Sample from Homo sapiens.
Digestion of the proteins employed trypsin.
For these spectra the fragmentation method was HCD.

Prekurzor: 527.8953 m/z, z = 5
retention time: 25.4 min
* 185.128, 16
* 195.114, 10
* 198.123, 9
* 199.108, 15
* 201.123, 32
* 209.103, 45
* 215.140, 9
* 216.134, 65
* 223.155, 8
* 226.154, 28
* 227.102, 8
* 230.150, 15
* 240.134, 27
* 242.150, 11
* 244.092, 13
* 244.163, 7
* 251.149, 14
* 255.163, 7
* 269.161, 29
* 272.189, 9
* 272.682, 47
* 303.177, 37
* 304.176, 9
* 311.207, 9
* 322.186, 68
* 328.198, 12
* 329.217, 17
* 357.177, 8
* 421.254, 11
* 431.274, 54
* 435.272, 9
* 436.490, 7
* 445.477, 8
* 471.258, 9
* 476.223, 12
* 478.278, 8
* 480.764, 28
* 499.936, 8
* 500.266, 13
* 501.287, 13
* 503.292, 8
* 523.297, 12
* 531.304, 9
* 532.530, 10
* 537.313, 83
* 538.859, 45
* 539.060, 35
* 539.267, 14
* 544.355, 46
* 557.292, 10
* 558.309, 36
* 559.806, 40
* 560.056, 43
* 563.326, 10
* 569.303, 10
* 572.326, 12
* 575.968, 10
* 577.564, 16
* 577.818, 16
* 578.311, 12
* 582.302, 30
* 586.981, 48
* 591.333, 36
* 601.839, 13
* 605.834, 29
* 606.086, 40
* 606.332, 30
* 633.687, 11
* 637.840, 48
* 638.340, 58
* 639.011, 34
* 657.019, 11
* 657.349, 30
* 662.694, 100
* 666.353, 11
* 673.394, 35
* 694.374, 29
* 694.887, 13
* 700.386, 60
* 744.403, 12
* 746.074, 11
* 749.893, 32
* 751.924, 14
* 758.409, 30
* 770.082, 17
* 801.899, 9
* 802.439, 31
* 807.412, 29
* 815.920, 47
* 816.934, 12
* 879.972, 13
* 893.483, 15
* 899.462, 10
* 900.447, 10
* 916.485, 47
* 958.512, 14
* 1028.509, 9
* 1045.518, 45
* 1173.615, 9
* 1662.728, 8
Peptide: SKIAHLAGVKDQLTKENEELKQR
Certainty: secure
Mods: none | Molecular formula: C113H195N35O37 | Bonds covered: 19 of 22 | Organism: Homo sapiens | Precursor neutral mass: 2634.440 Da | Order not fixed by the main ion series: S1-K2, G8-V9, Q22-R23
Peak annotations: y(2) (303.177); y(3) (431.274); y(4) (544.355); y(4)++ (272.682); y(5) (673.394); y(6) (802.439); y(7) (916.485); y(8) (1045.518); y(9) (1173.615); y(10)++ (637.840); y(11)++ (694.374); y(12)++ (758.409); y(13)++ (815.920); y(14)++ (879.972); y(14)+++ (586.981); y(16)+++ (639.011); y(17)+++ (662.694); y(18)+++ (700.386); y(19)+++ (746.074); b(2) (216.134); b(3) (329.217); b(5) (537.313); b(5)++ (269.161); y(5)-H2O++ (328.198); y(7)-NH3 (899.462); y(8)-NH3 (1028.509); y(9)-H2O++ (578.311); y(12)-NH3++ (749.893); y(13)-NH3++ (807.412); b(2)-H2O (198.123); b(2)-NH3 (199.108); b(3)-H2O (311.207); IA internal (185.128); AH internal (209.103); LT internal (215.140); HL-CO internal (223.155); TK internal (230.150); QL internal (242.150); DQ internal (244.092); HL internal (251.149); IAH internal (322.186); DQL internal (357.177); IAHL internal (435.272); VKDQ internal (471.258); y(10)++ iso1 (638.340)